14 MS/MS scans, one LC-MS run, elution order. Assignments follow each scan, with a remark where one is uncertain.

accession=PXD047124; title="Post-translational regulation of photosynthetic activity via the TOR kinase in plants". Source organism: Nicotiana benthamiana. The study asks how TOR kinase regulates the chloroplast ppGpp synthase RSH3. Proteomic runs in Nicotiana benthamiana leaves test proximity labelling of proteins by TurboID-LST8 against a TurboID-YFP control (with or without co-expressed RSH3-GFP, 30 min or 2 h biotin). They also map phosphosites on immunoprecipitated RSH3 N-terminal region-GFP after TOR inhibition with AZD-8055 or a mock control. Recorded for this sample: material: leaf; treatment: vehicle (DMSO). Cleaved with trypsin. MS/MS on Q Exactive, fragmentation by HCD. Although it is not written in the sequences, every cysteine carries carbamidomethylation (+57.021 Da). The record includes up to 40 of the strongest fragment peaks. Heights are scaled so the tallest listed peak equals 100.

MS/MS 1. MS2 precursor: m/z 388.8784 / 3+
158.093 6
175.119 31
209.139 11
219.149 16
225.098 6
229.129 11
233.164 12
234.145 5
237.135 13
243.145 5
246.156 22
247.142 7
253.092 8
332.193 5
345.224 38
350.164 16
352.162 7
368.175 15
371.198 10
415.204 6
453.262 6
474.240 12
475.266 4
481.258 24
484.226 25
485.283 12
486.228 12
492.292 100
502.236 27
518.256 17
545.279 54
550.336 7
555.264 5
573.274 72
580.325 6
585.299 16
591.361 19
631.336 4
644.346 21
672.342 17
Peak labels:
- y1-NH3, 158.09
- y1, 175.12
- VF-CO internal, 219.15
- y2-NH3, 229.13
- y2, 246.16
- VF internal, 247.14
- y3, 345.22
- b5, 415.20
- a6, 474.24
- y4-NH3, 475.27
- b6-H2O, 484.23
- y4, 492.29
- b6, 502.24
- a7, 545.28
- b7-H2O, 555.26
- b7, 573.27
- y5, 591.36
- a8, 644.35
- b8, 672.34
Peptide call: RGSGGSAVFVAR as its M+1 isotope
Confidence: strong, 90%
Other candidates: none close

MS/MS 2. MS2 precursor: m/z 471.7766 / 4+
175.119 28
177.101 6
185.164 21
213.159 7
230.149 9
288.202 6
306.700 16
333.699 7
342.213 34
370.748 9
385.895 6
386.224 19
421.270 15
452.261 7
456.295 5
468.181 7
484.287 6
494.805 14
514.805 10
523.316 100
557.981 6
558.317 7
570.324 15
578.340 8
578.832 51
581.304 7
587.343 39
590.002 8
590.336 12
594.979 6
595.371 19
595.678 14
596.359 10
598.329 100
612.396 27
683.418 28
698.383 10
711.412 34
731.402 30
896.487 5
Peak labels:
- y1, 175.12
- a2, 185.16
- b2, 213.16
- TK internal, 230.15
- y5^2+, 306.70
- y6^2+, 370.75
- y7^2+, 421.27
- a4, 456.30
- b4, 484.29
- y8^2+, 494.81
- y9-NH3^2+, 514.81
- y9^2+, 523.32
- y14^3+, 557.98
- y14^3+ 13C, 558.32
- y10-H2O^2+, 578.34
- y10-NH3^2+, 578.83
- b5-NH3, 581.30
- y10^2+, 587.34
- y5-NH3, 595.37
- y15^3+, 595.68
- b5, 598.33
- y5, 612.40
- a6, 683.42
- b6, 711.41
- b8, 896.49
Peptide call: VLRDNIQGFTKPAIRR
Confidence: moderate, 75%
Other candidates: none close

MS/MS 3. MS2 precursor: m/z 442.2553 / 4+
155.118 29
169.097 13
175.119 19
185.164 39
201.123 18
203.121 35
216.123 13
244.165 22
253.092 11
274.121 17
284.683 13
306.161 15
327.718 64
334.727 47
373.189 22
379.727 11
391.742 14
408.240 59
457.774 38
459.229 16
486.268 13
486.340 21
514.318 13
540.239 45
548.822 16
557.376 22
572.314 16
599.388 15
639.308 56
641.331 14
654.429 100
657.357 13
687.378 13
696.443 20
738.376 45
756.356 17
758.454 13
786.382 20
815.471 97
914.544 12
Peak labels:
- y2, 244.17
- y7^2+, 379.73
- y8^2+, 408.24
- y9^2+, 457.77
- y10^2+, 514.32
- b5, 540.24
- b6, 639.31
- b7, 738.38
- y7, 758.45
- y8, 815.47
- y9, 914.54
Peptide call: STVHDVVLVGGSTRIPK as its M+1 isotope
Confidence: strong, 90%
Other candidates: none close

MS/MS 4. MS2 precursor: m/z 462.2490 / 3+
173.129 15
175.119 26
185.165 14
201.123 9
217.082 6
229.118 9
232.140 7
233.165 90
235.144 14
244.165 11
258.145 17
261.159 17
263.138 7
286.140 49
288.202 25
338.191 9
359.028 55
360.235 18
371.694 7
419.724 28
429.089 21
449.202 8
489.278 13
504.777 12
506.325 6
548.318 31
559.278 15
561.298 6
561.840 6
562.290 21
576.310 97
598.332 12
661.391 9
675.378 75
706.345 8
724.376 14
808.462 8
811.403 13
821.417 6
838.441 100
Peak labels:
- y1, 175.12
- LD-CO internal, 201.12
- SE internal, 217.08
- LD internal, 229.12
- y2, 232.14
- a2, 233.17
- YV-CO internal, 235.14
- EK internal, 258.15
- b2, 261.16
- YV internal, 263.14
- LDG internal, 286.14
- y6^2+, 338.19
- y3, 360.24
- y7^2+, 419.72
- DGIY internal, 449.20
- y4, 489.28
- y9^2+, 504.78
- y5-NH3, 559.28
- y10^2+, 562.29
- y5, 576.31
- y6, 675.38
- y7-NH3, 821.42
- y7, 838.44
Peptide call: FLDGIYVSEKGR as its M+1 isotope
Confidence: very strong, 99%
Other candidates: none close

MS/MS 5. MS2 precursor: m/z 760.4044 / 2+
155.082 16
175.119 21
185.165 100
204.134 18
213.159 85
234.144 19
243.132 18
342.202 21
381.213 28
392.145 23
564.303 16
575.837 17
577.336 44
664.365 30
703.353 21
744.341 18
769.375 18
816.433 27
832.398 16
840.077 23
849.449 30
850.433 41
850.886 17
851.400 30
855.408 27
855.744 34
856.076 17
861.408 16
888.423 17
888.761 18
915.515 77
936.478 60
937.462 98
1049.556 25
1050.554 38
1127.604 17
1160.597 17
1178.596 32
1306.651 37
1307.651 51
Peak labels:
- a2, 185.17
- b2, 213.16
- y2, 234.14
- LE internal, 243.13
- b3, 342.20
- y3, 381.21
- y5, 577.34
- y6, 664.37
- y8, 850.43
- y9, 937.46
- y10, 1050.55
- y11-H2O, 1160.60
- y11, 1178.60
- y12, 1307.65
Peptide call: VLEQLSGQ[Deamidated]SPVFSK
Confidence: moderate, 65%
Other candidates: VLEQ[Deamidated]LSGQSPVFSK [very weak, 30%]

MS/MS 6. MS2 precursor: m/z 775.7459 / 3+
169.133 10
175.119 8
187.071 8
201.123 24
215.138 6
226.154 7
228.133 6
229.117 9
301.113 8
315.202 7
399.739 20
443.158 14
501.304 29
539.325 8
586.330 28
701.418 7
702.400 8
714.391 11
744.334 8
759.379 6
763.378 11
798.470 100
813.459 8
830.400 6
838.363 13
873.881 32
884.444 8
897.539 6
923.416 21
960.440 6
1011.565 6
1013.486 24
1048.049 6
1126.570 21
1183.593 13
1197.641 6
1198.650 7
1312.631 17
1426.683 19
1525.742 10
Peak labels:
- a2, 201.12
- PK internal, 226.15
- b2, 229.12
- y7^2+, 399.74
- y4, 501.30
- y6, 701.42
- b14^2+, 763.38
- y7, 798.47
- y8, 897.54
- y9, 1011.57
- y19^2+, 1048.05
- b12, 1312.63
- b13, 1426.68
- b14, 1525.74
Peptide call: DIAERLAEELGDNVPSLPKEK as its M+2 isotope
Confidence: strong, 90%
Other candidates: none close

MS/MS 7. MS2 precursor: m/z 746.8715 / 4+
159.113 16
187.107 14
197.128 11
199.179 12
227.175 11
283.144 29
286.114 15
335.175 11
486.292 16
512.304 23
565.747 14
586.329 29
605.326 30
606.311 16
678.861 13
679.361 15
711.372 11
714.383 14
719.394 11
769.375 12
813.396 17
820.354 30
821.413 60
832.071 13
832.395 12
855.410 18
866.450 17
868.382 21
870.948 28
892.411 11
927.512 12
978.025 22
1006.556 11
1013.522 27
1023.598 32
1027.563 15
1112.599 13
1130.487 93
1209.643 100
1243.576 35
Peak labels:
- PV internal, 197.13
- a2, 283.14
- GNN internal, 286.11
- y3, 335.18
- b9^2+, 565.75
- y10^2+, 605.33
- y5, 606.31
- y11^2+, 678.86
- y11^2+ 13C, 679.36
- y6, 719.39
- y14^2+, 821.41
- y7, 866.45
- y15^2+, 870.95
- y8, 1013.52
- y9, 1112.60
- b9, 1130.49
- y10, 1209.64
- b10, 1243.58
Peptide call: FYTREGNFDLVGNNFPVFFIRDGMK as its M+1 isotope
Confidence: very strong, 99%
Other candidates: none close

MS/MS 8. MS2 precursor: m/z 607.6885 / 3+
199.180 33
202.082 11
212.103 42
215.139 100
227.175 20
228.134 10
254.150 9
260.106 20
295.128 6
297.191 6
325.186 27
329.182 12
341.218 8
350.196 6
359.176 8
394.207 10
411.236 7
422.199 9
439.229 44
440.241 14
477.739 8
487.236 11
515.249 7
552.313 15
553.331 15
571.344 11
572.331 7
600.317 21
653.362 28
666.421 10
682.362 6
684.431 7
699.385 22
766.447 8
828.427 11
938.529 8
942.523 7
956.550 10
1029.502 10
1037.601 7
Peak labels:
- a2, 199.18
- SGG internal, 202.08
- PN internal, 212.10
- y2, 215.14
- b2, 227.18
- NI internal, 228.13
- LPN internal, 325.19
- y3, 329.18
- PNIN internal, 439.23
- b6-H2O, 553.33
- b6, 571.34
- y6, 653.36
- b7-H2O, 666.42
- b7, 684.43
- y7, 766.45
- b11-H2O, 938.53
- b11, 956.55
- b12-H2O, 1037.60
Peptide call: LLSGVTIASGGVLPNINPV
Confidence: strong, 90%
Other candidates: none close
Error: +1.6 ppm

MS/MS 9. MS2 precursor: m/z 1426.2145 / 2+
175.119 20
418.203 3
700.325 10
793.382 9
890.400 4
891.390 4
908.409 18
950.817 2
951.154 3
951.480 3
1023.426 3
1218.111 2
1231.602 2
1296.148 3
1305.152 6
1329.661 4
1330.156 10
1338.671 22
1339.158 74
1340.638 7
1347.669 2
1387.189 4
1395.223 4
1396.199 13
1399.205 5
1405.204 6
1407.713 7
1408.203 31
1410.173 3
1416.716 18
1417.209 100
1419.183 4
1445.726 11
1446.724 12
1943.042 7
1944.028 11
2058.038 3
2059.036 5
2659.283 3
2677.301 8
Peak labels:
- y1, 175.12
- y3, 418.20
- b6, 700.33
- y6, 793.38
- y7-H2O, 890.40
- y7-NH3, 891.39
- y7, 908.41
- y8, 1023.43
- y22-NH3^2+, 1296.15
- b23-H2O^2+, 1329.66
- b23-NH3^2+, 1330.16
- b23^2+, 1338.67
- precursor-H2O^2+, 1416.72
- precursor-NH3^2+, 1417.21
- b13, 1445.73
- b13 13C, 1446.72
- b18, 2058.04
- b18 13C, 2059.04
- b23-NH3, 2659.28
Peptide call: LEGERDITLGFVDLLRDDFVEQDR as its M+1 isotope
Confidence: strong, 90%
Other candidates: none close

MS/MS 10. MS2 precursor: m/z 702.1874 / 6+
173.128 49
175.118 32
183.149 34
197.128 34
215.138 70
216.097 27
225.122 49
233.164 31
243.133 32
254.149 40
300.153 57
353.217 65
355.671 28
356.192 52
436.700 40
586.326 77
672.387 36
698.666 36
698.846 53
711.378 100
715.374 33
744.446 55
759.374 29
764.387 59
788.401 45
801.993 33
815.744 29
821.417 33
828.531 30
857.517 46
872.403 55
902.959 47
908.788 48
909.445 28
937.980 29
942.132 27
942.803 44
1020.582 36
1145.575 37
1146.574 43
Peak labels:
- y1, 175.12
- a2, 215.14
- TGG internal, 216.10
- b2-H2O, 225.12
- b2, 243.13
- GVP internal, 254.15
- b3, 300.15
- y11^2+, 672.39
- y21^3+, 821.42
- y15^2+, 937.98
- y25^3+, 942.13
- y19^2+, 1145.58
Peptide call: ELGVPIVM[Oxidation]HDYLTGGFTANTSLAHYCRDNGLLLHIHR as its M+1 isotope
Confidence: very weak, 30%
Other candidates: ELGVPIVM[Oxidation]HDYLTGGFTANTSLAHYCRDN[Deamidated]GLLLHIHR [very weak, 10%]; ELGVPIVM[Oxidation]HDYLTGGFTAN[Deamidated]TSLAHYCRDNGLLLHIHR [very weak, 10%]

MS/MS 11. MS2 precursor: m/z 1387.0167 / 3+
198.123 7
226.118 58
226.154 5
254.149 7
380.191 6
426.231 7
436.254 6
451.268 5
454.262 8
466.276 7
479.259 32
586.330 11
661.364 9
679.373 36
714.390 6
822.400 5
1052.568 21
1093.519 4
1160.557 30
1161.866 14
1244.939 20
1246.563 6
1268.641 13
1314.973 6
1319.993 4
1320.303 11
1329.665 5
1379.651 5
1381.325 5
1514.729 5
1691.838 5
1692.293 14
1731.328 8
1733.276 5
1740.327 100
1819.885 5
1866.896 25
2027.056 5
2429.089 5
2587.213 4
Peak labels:
- PQ-CO internal, 198.12
- PQ internal, 226.12
- PGV internal, 254.15
- PQPG internal, 380.19
- b4, 426.23
- y3, 466.28
- PQPGV internal, 479.26
- b7-H2O, 661.36
- b7, 679.37
- y9, 1052.57
- y11, 1268.64
- y24^2+, 1329.67
- y32^2+, 1691.84
- y33-H2O^2+, 1731.33
- y33^2+, 1740.33
- y36^2+, 1866.90
- y23, 2587.21
Peptide call: VTPQPGVPPEEAGAAVAAESSTGIWTTVWTDGLTSLDRYK as its M+1 isotope
Confidence: weak, 60%
Other candidates: none close

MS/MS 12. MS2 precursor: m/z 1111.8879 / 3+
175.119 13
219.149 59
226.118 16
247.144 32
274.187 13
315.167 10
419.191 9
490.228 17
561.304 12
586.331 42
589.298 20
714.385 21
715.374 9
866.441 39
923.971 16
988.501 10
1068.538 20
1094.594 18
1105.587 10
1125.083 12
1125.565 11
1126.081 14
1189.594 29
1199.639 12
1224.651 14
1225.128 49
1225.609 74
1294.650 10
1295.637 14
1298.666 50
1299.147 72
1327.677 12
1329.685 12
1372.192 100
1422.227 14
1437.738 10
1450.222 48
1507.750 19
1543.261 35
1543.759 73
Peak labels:
- y1, 175.12
- a2, 219.15
- b2, 247.14
- y2, 274.19
- y6-NH3^2+, 315.17
- DGVF internal, 419.19
- b5, 490.23
- a6, 561.30
- b6, 589.30
- y8, 866.44
- y19^2+, 1068.54
- y20^2+, 1125.08
- y21^2+, 1189.59
- y22^2+, 1225.13
- y12, 1294.65
- y23^2+, 1298.67
- y24^2+, 1372.19
- y26^2+, 1450.22
- y27^2+, 1507.75
- y28^2+, 1543.26
- y28^2+ 13C, 1543.76
Peptide call: FVADGVFFAELNEVLTRELAEDGYSGVEVR as its M+2 isotope
Confidence: strong, 90%
Other candidates: none close

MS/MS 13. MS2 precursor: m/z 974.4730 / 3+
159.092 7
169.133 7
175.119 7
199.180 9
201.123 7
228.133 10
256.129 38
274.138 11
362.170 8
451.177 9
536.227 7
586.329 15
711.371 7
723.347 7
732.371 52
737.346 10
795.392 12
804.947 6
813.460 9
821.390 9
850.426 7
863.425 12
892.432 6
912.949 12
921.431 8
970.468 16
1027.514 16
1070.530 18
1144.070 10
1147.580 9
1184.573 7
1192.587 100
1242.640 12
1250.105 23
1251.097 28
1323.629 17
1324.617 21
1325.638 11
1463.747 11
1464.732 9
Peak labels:
- y1, 175.12
- SI internal, 201.12
- b3-H2O, 256.13
- b3, 274.14
- VFD internal, 362.17
- b5, 536.23
- y13^2+, 732.37
- y8, 821.39
- y15^2+, 863.43
- y16^2+, 912.95
- y17^2+, 970.47
- y19^2+, 1070.53
- y20^2+, 1144.07
- y21^2+, 1192.59
- y22^2+, 1250.11
- y23^2+, 1323.63
- y13, 1463.75
Peptide call: SSVFDPFSIDVFDPFRELGFPGSNSR as its M+2 isotope
Confidence: strong, 90%
Other candidates: none close

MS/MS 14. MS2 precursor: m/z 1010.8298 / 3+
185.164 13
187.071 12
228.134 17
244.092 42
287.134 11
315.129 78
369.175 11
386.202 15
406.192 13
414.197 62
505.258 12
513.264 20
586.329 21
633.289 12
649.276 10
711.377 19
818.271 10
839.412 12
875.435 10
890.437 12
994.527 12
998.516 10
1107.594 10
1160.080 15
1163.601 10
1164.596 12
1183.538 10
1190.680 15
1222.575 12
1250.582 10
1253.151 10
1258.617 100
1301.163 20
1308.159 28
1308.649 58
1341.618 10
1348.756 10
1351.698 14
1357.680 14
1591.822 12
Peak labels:
- b2, 187.07
- GAV internal, 228.13
- b3, 244.09
- a4, 287.13
- b4, 315.13
- a5, 386.20
- y4, 406.19
- b5, 414.20
- y5, 505.26
- b6, 513.26
- PTSYEA internal, 649.28
- b8, 711.38
- y8, 875.44
- y11, 1222.58
- y23^2+, 1258.62
- y24^2+, 1308.16
- y25^2+, 1357.68
- y15, 1591.82
Peptide call: DAGAVVPTSYEAFEGAIKEAFEQLVSDGK as its M+2 isotope
Confidence: strong, 90%
Other candidates: none close